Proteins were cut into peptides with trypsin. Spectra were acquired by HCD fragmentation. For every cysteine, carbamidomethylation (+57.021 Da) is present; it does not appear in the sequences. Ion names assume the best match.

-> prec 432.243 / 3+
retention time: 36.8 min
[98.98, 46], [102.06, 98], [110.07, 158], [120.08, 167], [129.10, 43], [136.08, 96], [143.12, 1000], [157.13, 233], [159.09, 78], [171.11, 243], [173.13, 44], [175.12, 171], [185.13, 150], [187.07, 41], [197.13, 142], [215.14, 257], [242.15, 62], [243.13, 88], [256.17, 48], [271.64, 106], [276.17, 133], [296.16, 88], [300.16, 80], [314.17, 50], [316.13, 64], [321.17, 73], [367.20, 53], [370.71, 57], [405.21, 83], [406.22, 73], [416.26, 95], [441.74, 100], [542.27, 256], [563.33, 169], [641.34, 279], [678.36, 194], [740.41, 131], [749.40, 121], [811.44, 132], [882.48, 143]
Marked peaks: 102.06 is Imm-E; 110.07 is Imm-H; 143.12 is a2; 157.13 is internal-LA-CO; 171.11 is b2; 175.12 is y1; 185.13 is internal-LA; 215.14 is internal-IE-CO; 242.15 is internal-AAV; 243.13 is internal-IE; 256.17 is internal-LAA; 271.64 is y4++; 276.17 is y2; 296.16 is internal-ELA-H2O; 300.16 is b3; 314.17 is internal-ELA; 321.17 is y5++; 370.71 is y6++; 405.21 is y3; 406.22 is y7++; 441.74 is y8++; 542.27 is y4; 641.34 is y5; 740.41 is y6; 811.44 is y7; 882.48 is y8
Sequences that fit: {"GIELAAVVHETR": 0.99}
Mods: none | Monoisotopic mass: 1293.7041 Da | Bond coverage: 10 of 11